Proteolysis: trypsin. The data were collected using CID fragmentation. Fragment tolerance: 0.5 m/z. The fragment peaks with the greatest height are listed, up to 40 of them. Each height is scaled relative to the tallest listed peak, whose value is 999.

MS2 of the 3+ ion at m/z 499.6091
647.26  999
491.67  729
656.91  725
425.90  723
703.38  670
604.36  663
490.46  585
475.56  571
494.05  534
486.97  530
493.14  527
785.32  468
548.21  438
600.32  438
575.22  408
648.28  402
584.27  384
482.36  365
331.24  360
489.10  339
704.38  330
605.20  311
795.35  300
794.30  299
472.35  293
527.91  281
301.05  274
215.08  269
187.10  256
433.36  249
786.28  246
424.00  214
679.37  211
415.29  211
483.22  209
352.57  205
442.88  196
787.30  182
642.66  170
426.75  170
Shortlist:
- RFEDVFVDTLKK (confidence 99%)
PTMs: none
Molecular formula: C69H109N17O20
Error: +1.3 ppm
Intensity explained: 38%
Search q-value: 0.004
Annotated peaks:
647.26  999 = b_5
491.67  729 = unassigned
656.91  725 = unassigned
425.90  723 = y_7++
703.38  670 = y_6
604.36  663 = y_5
490.46  585 = unassigned
475.56  571 = y_8++
494.05  534 = unassigned
486.97  530 = unassigned
493.14  527 = unassigned
785.32  468 = unassigned
548.21  438 = b_4
600.32  438 = unassigned
575.22  408 = unassigned
648.28  402 = b_5 isotope
584.27  384 = unassigned
482.36  365 = unassigned
331.24  360 = unassigned
489.10  339 = unassigned
704.38  330 = y_6 isotope
605.20  311 = y_5 isotope
795.35  300 = unassigned
794.30  299 = b_6
472.35  293 = y_4-NH3
527.91  281 = unassigned
301.05  274 = unassigned
215.08  269 = unassigned
187.10  256 = unassigned
433.36  249 = unassigned
786.28  246 = unassigned
424.00  214 = unassigned
679.37  211 = unassigned
415.29  211 = unassigned
483.22  209 = unassigned
352.57  205 = y_6++
442.88  196 = unassigned
787.30  182 = unassigned
642.66  170 = unassigned
426.75  170 = unassigned